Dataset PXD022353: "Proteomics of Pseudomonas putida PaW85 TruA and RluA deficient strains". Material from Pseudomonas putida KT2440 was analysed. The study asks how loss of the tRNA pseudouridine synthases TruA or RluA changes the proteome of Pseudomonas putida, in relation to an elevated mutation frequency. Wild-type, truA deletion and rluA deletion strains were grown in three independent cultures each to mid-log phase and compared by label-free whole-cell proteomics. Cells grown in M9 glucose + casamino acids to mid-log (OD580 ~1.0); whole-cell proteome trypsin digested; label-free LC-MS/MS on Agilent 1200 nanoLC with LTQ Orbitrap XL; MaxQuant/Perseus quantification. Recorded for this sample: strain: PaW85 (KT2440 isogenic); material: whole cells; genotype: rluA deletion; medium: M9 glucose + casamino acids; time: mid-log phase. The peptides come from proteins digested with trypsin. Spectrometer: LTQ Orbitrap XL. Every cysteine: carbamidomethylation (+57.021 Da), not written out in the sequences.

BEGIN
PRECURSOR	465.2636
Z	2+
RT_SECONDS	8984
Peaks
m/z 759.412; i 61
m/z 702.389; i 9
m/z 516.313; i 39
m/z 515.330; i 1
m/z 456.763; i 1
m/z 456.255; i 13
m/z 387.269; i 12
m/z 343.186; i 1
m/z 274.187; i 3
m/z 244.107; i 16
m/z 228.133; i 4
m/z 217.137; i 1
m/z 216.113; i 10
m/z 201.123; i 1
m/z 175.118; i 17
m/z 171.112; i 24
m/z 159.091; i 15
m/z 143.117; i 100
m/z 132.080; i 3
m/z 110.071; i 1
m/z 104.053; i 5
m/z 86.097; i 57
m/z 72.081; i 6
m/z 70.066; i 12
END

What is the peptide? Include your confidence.
GLGWEIVR
Match confidence: 99%

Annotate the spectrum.
175.118	y1
274.187	y2
387.269	y3
516.313	y4
702.389	y5
759.412	y6
171.112	b2
228.133	b3
343.186	y5-NH3++
143.117	a2
456.255	prec-H2O++
216.113	GW-CO internal
244.107	GW internal
72.081	imm. V
86.097	imm. L/I
159.091	imm. W

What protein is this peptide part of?
DNA helicase-related protein (PP_3691, Q88GN0), residues 1928 to 1935.

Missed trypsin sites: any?
No missed cleavages.

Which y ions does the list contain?
y1, y2, y3, y4, y5 and y6.